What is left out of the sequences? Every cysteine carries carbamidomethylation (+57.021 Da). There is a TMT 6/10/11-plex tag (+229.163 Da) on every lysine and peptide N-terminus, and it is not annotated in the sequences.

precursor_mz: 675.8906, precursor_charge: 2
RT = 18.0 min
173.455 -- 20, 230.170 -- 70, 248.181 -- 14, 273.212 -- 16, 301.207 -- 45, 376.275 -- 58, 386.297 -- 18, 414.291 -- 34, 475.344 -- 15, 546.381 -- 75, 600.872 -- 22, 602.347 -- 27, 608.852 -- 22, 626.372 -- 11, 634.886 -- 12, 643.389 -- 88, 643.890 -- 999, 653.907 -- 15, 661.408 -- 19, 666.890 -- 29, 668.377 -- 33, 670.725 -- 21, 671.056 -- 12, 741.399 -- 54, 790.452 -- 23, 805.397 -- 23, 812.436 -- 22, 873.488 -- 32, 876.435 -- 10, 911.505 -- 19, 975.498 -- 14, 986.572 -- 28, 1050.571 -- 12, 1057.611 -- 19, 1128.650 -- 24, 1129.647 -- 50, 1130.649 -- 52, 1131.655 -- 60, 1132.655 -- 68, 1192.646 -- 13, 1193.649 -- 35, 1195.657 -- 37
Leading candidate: ALM[Oxidation]EDAVK (99%)
Mods: oxidation on M3; Chemical formula: C53[13C]8H105N11[15N]2O18S; Calculated mass: 1349.7630 Da; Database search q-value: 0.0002; From protein: Dynein axonemal heavy chain 17 (DNAH17, Q9UFH2); Protein positions: 1529-1536; Neutral mass: 1349.767 Da; Order taken from the database: none
Fragment annotation: 643.89 = parent-CH4SO++; 546.38 = y(3)+; 230.17 = whole tag; 376.28 = y(1)+; 741.40 = b(5)-CH4SO+; 301.21 = b(1)+; 414.29 = b(2)+; 873.49 = y(6)-CH4SO+; 666.89 = parent-H2O++; 986.57 = y(7)-CH4SO+; 805.40 = b(5)+; 790.45 = y(5)+; 812.44 = b(6)-CH4SO+; 661.41 = y(4)+; 911.51 = b(7)-CH4SO+; 386.30 = a(2)+; 273.21 = a(1)+; 475.34 = y(2)+; 975.50 = b(7)+; 1050.57 = y(7)+; 626.37 = b(4)-CH4SO+; 876.44 = b(6)+

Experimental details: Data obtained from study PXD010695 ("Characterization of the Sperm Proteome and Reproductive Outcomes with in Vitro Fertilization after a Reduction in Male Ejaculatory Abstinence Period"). Sample origin: Homo sapiens. Recorded for this sample: material: sperm from semen; clinical group: normal. The sample was digested using trypsin. Fragmentation was carried out by HCD, with Orbitrap Fusion as the instrument.